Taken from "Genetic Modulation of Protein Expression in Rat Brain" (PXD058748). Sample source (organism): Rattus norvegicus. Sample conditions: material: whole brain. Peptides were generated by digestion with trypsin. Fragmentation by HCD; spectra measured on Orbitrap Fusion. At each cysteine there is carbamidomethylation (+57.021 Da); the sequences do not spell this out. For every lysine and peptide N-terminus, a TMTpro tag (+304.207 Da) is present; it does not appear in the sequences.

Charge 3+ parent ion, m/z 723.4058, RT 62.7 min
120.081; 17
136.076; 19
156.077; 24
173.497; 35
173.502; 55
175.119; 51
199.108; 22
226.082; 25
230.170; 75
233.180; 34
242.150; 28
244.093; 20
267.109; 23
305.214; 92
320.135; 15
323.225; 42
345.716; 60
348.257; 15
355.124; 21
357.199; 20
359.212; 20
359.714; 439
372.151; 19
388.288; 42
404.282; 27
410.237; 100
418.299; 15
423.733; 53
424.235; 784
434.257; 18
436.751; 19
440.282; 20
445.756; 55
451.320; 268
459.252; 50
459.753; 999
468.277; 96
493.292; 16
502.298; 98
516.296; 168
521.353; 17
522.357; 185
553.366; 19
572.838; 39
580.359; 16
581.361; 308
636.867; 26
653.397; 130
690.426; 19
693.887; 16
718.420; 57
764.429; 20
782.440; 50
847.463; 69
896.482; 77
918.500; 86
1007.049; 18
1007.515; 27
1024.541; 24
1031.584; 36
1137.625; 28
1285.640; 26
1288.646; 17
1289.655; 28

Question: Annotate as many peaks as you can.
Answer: 136.08: immonium Y; 226.08: internal NE-H2O; 242.15: internal LQ; 244.09: internal NE; 267.11: internal HE; 305.21: cleaved tag; 359.71: b3^2+; 372.15: internal QNE; 424.24: b4^2+; 440.28: a1; 451.32: y1; 459.75: b5^2+; 468.28: b1; 516.30: b6^2+; 522.36: y2; 553.37: a2; 572.84: b7^2+; 581.36: b2; 636.87: b8^2+; 653.40: y3; 690.43: a3; 693.89: b9^2+; 718.42: b3; 764.43: y4-H2O; 782.44: y4; 847.46: b4; 896.48: y5; 918.50: b5; 1007.52: y6-NH3; 1024.54: y6; 1031.58: b6; 1137.63: y7

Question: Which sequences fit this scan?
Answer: YLHEAILQNEMAK
Assignment confidence: 99%